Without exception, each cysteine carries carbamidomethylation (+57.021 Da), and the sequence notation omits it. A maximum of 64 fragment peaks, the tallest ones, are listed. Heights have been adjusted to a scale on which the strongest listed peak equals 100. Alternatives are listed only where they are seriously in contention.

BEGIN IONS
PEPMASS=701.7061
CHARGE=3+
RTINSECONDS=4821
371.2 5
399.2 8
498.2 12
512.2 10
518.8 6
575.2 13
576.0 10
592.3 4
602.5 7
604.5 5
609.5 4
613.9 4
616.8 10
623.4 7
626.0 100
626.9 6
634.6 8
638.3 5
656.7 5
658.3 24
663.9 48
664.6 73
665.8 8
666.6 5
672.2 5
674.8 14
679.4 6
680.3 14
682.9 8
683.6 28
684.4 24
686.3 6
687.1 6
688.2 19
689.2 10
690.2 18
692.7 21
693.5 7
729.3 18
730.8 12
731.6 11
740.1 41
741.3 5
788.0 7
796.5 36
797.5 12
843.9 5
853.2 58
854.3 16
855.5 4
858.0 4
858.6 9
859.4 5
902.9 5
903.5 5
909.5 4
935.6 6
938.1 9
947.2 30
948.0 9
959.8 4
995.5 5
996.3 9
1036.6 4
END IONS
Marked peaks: y6 = 729.3; y8++ +HE = 498.2; y10++ +PG = 575.2; y11++ +T = 626.0; y12++ +D = 683.6; y13++ +I = 740.1; y14++ +I = 796.5; y15++ +L = 853.2; y17++ +GM = 947.2; y18+++ +P = 663.9; b4 = 399.2; b5 +L = 512.2; b12++ = 623.4; b13++ +E = 688.2; y11-H2O++ = 616.8; y17-H2O++ = 938.1
Assignment: IPGMLIIDTPGHESFSNLR(+6.02), probability 99%
Mods: a heavy SILAC label on R19
Molecular formula: C87[13C]6H149N25O28S
Monoisotopic mass: 2102.0926 Da
Bond coverage: 11 of 18
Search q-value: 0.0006
Protein match: Eukaryotic translation initiation factor 5B (Eif5b, Q05D44)
Residues: 691-709
Neutral mass: 2102.096 Da
Residues the ladder does not order: G3-M4, P10-G11, S14-R19

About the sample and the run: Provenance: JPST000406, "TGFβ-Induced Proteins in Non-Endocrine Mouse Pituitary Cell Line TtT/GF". The sample was sourced from Mus musculus. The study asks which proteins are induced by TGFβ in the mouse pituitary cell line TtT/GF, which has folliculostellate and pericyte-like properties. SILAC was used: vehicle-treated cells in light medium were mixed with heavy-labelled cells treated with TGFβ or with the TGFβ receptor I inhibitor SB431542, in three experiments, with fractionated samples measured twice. Conditions of this sample: strain: TtT/GF; material: cultured cells; silac mix: vehicle (light) and TGFβ (heavy); fraction: fraction 9. Proteins were cut into peptides with trypsin. MS used: LTQ Orbitrap. The fragment scans are low resolution (about ±0.5 m/z).